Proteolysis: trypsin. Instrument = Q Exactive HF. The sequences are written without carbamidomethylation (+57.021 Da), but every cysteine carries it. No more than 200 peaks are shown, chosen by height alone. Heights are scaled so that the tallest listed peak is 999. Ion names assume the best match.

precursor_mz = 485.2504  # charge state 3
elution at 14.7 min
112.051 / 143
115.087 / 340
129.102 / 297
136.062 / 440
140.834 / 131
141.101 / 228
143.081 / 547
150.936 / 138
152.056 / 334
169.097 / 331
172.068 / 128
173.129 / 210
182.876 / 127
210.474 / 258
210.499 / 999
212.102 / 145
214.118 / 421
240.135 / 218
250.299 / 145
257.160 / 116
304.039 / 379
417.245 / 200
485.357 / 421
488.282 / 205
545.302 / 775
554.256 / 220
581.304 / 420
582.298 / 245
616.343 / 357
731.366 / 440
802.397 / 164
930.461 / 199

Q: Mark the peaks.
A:
417.245,y5
488.282,y6 +A
545.302,y7 +G
616.343,y8 +A
731.366,y9 +D
802.397,y10 +A
930.461,y12 +GA
143.081,b2 +AA
214.118,b3 +A
581.304,b8
129.102,y1-H2O
115.087,a2
141.101,internal AP-CO
169.097,internal AP
240.135,internal AAP

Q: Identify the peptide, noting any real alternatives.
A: AAAAPAAGAADAGAGAAAK - very strong, 99%